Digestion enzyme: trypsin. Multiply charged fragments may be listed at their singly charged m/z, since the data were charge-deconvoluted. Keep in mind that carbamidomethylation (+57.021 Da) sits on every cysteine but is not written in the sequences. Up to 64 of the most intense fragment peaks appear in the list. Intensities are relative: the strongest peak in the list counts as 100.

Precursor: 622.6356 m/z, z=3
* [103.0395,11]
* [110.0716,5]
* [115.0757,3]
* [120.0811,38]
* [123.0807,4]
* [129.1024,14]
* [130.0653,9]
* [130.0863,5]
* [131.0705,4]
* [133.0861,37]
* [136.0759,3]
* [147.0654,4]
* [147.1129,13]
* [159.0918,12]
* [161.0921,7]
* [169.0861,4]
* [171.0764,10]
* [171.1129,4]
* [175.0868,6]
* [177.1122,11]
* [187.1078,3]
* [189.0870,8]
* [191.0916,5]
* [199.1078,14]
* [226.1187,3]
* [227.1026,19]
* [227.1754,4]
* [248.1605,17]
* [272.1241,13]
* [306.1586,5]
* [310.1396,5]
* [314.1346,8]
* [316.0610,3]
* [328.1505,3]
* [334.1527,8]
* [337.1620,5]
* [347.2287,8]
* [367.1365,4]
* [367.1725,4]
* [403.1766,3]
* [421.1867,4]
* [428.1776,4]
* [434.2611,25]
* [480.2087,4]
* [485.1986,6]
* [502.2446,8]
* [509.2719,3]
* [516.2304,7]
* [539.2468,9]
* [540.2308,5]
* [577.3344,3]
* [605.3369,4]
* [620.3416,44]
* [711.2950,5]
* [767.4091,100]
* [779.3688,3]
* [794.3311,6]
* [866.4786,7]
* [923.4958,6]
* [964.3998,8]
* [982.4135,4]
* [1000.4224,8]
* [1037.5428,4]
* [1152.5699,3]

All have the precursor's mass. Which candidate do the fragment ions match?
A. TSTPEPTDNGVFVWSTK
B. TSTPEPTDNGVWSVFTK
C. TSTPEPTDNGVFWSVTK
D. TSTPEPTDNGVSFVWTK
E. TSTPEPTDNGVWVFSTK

C
Series b and y, matched ions: 11 for A, 10 for B, 13 for C, 10 for D and 10 for E.

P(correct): 0.99
Annotation:
120.0811: immonium F
129.1024: y1-H2O+
130.0863: y1-NH3+
147.1129: y1+
159.0918: immonium W
161.0921: a2+
171.0764: b2-H2O+
171.1129: internal-TP-CO
187.1078: internal-SV
189.0870: b2+
199.1078: internal-TP
227.1026: internal-PE
248.1605: y2+
272.1241: b3-H2O+
306.1586: internal-FW-CO
310.1396: internal-TPE-H2O
314.1346: internal-PTD
328.1505: internal-TPE
334.1527: internal-FW
347.2287: y3+
403.1766: internal-FWS-H2O
421.1867: internal-FWS
428.1776: internal-PTDN
434.2611: y4+
485.1986: internal-PTDNG
516.2304: b5+
540.2308: internal-PEPTD
620.3416: y5+
767.4091: y6+
866.4786: y7+
923.4958: y8+
982.4135: b10-H2O+
1000.4224: b10+
1037.5428: y9+
1152.5699: y10+